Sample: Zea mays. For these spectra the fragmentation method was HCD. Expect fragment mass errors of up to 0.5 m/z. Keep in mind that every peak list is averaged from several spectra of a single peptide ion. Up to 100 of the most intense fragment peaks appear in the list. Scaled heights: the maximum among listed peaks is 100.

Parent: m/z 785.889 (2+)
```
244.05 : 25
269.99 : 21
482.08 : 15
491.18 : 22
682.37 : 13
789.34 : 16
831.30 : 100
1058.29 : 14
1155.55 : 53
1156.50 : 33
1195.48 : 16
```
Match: ATDQPVKPQDDASAK
Conf.: 90%
Alternative assignments: -
PTMs: none
Elemental formula: C65H107N19O26
Calculated monoisotopic mass: 1569.7635 Da
Intensity explained: 79%
Order not shown by the fragments: A1-Q4, V6-K7, P8-D10, A12-K15
Matched peaks:
* 269.99 = b(3)-H2O
* 491.18 = y(5)
* 831.30 = y(8)
* 1058.29 = y(10)
* 1155.55 = y(11)
* 1156.50 = y(11) iso1
* 1195.48 = b(11)